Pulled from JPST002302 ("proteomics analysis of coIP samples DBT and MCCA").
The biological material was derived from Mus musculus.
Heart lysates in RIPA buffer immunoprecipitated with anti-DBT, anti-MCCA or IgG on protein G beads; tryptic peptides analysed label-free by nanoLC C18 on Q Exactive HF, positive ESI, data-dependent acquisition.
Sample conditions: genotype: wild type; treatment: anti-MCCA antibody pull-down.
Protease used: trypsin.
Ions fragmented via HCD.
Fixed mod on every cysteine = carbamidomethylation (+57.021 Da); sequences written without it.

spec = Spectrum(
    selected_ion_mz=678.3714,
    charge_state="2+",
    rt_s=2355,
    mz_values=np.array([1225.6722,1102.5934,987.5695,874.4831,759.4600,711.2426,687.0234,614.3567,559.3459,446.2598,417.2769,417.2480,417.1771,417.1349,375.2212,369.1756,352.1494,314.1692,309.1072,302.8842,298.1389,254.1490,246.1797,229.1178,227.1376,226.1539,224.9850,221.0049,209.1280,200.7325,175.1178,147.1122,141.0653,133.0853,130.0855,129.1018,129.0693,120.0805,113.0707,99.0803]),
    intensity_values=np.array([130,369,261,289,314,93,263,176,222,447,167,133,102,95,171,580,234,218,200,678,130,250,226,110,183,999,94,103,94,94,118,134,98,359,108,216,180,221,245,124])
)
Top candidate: (+26)-NLDLDSIIAEVK
Confidence: leaning
Annotated peaks:
* 226.1539 = a2
* 369.1756 = b3
* 446.2598 = y4
* 1102.5934 = y10
* 759.4600 = y7
* 874.4831 = y8
* 987.5695 = y9
* 254.1490 = b2
* 113.0707 = a1
* 352.1494 = b3-17
* 246.1797 = y2
* 559.3459 = y5
* 314.1692 = internal-IAE
* 129.1018 = y1-18
* 375.2212 = y3
* 147.1122 = y1
* 229.1178 = internal-LD
* 130.0855 = y1-17
* 141.0653 = b1